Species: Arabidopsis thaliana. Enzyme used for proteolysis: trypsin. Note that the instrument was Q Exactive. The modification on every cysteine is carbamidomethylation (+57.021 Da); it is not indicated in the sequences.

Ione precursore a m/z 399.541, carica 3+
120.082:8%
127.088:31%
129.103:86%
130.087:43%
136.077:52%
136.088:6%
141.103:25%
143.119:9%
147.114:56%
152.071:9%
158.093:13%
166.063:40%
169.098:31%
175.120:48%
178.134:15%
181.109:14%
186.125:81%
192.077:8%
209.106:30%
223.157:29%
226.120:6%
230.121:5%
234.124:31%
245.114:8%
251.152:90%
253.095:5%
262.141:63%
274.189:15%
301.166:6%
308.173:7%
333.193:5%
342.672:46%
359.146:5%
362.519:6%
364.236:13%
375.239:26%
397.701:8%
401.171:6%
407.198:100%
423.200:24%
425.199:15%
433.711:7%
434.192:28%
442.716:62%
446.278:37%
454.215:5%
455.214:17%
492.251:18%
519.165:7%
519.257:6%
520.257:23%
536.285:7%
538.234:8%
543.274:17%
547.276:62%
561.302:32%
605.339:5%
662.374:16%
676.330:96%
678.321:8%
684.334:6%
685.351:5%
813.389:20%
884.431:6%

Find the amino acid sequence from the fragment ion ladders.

The uncharged mass of the precursor at m/z 399.541 (3+) is 1195.601 Da.

y ladder, starting at 19.018 for water plus a proton, read from the C-terminus:
y1 175.120: +156.102 = R
y2 274.189: +99.069 = V
y3 375.239: +101.050 = T
y4 446.278: +71.039 = A
y5 561.302: +115.024 = D
y6 676.330: +115.028 = D
y7 813.389: +137.059 = H
y8 884.431: +71.042 = A
Last y ion to MH+: 312.18 = an open gap

Combined: {312.18}AHDDATVR. These steps give only the mass of each gap.

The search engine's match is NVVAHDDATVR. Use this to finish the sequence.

- NVV: calculated 312.180, observed 312.18
Its calculated mass is 1195.595 Da, and the precursor gives 1195.601.

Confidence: very high, 99%
Marked peaks: {"y1-NH3+": 158.093, "y1+": 175.120, "a2+": 186.125, "y2+": 274.189, "internal VAH": 308.173, "y3+": 375.239, "y7++": 407.198, "internal VAHD": 423.200, "y8-H2O++": 433.711, "y8++": 442.716, "y4+": 446.278, "y9++": 492.251, "y5+": 561.302, "y6+": 676.330, "y7+": 813.389, "y8+": 884.431}